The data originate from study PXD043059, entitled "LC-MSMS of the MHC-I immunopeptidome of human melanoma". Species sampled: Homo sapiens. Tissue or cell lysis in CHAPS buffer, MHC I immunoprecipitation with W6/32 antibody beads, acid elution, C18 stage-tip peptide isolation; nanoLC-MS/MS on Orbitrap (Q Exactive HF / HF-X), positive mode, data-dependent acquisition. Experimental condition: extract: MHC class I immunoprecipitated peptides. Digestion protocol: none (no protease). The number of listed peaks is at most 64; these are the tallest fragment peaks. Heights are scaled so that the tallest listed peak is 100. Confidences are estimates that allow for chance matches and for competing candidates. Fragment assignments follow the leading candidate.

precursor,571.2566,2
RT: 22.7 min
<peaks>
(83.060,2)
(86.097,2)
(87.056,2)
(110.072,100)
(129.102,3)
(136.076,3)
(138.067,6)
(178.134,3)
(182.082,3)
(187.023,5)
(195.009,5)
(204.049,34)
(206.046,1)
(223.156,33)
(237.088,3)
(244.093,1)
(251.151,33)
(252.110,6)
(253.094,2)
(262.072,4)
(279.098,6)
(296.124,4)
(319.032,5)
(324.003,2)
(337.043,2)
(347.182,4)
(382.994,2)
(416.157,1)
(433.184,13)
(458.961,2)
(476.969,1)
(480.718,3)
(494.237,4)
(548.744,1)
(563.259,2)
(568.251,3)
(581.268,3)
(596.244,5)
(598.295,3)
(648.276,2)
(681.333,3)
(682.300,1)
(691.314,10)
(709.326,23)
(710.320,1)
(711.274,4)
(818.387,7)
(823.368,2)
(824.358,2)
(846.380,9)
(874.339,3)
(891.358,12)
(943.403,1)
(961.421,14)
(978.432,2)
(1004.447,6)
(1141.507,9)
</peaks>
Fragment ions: 182.082 is y1; 296.124 is y2; 433.184 is y3; 648.276 is y5; 891.358 is y7; 1004.447 is y8; 251.151 is b2; 494.237 is b4; 581.268 is b5; 709.326 is b6; 846.380 is b7; 480.718 is b8++; 279.098 is y2-NH3; 416.157 is y3-NH3; 874.339 is y7-NH3; 347.182 is b3-H2O; 563.259 is b5-H2O; 691.314 is b6-H2O; 943.403 is b8-NH3; 223.156 is a2; 681.333 is a6; 818.387 is a7; 1141.507 is parent; 244.093 is int. NE; 252.110 is int. HN; 86.097 is immonium L/I; 87.056 is immonium N; 110.072 is immonium H; 136.076 is immonium Y
Peptide matches:
- HLNESQHNY (99%)
PTMs: none
Intensity explained: 72%
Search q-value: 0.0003
Protein: Opioid growth factor receptor-like protein 1 (OGFRL1, Q5TC84)
Species: Homo sapiens
Order not shown by the fragments: N3-E4